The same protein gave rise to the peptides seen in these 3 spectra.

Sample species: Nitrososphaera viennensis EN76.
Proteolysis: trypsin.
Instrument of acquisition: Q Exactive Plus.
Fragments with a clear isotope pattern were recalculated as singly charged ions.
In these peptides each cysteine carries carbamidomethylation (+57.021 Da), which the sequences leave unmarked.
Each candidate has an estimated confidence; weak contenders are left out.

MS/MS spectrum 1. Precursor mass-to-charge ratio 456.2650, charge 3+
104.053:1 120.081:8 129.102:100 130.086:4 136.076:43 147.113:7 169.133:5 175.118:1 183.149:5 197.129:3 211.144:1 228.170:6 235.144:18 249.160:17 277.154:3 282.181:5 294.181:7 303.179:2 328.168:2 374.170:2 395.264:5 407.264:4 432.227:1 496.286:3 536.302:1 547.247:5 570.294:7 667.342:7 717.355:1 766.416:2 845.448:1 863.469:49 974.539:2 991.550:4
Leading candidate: IYVKPVMELFK
Estimated probability: 0.99
Annotated peaks: 104.053 is immonium M, 120.081 is immonium F, 129.102 is y1-H2O, 130.086 is y1-NH3, 136.076 is immonium Y, 147.113 is y1, 169.133 is int. PV-CO, 197.129 is int. PV, 228.170 is int. VK, 249.160 is a2, 277.154 is b2, 294.181 is y2, 328.168 is int. PVM, 407.264 is y3, 496.286 is y8^2+, 536.302 is y4, 570.294 is int. PVMEL, 667.342 is y5, 766.416 is y6, 845.448 is y7-H2O, 863.469 is y7, 974.539 is y8-NH3

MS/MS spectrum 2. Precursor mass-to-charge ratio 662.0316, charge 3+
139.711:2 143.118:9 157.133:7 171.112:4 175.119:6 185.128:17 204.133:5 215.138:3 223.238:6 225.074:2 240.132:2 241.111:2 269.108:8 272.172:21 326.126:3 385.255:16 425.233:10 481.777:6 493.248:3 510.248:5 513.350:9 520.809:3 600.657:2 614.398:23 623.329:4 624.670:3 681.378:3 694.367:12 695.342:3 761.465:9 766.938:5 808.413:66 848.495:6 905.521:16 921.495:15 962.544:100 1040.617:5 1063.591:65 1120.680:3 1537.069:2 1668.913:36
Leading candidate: IAMHGLANITGGSFTKLPR
Estimated probability: 0.99
Annotated peaks: 143.118 is int. GL-CO, 157.133 is a2, 171.112 is int. GL, 175.119 is y1, 185.128 is b2, 215.138 is int. IT, 241.111 is int. MH-CO, 269.108 is int. MH, 272.172 is y2, 326.126 is int. MHG, 385.255 is y3, 481.777 is y9^2+, 510.248 is b5, 513.350 is y4, 600.657 is y17^3+, 614.398 is y5, 623.329 is b6, 681.378 is y13^2+, 694.367 is b7, 761.465 is y6, 808.413 is b8, 848.495 is y7, 905.521 is y8, 921.495 is b9, 962.544 is y9, 1063.591 is y10, 1668.913 is y16

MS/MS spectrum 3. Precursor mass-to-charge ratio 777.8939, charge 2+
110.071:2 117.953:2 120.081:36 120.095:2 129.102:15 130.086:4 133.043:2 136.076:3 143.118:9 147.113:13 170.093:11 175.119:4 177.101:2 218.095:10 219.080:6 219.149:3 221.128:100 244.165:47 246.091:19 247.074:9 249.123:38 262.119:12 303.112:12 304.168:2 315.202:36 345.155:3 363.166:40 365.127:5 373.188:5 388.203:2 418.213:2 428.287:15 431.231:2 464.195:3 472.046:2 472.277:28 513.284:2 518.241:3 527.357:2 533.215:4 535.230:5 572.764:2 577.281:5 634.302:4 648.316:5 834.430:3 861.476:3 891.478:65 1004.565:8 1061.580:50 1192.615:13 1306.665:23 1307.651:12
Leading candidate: TFNMGIGFCVIAPK
Estimated probability: 0.99
Annotated peaks: 120.081 is immonium F, 129.102 is y1-H2O, 130.086 is y1-NH3, 133.043 is immonium C(cam), 147.113 is y1, 218.095 is int. NM-CO, 221.128 is a2, 244.165 is y2, 246.091 is int. NM, 249.123 is b2, 262.119 is int. FN, 303.112 is int. NMG, 315.202 is y3, 345.155 is b3-H2O, 363.166 is b3, 365.127 is int. GFC, 373.188 is int. CVI, 428.287 is y4, 464.195 is int. GFCV, 527.357 is y5, 533.215 is b5-H2O, 891.478 is y8, 1004.565 is y9, 1061.580 is y10, 1192.615 is y11, 1306.665 is y12

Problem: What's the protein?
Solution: Phosphoribosylformylglycinamidine cyclo-ligase (purM, A0A060HQ82).

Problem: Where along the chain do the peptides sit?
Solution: IYVKPVMELFK (232-242), IAMHGLANITGGSFTKLPR (245-263), TFNMGIGFCVIAPK (299-312).

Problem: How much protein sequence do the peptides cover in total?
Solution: covered=44; length=353 residues; coverage=12%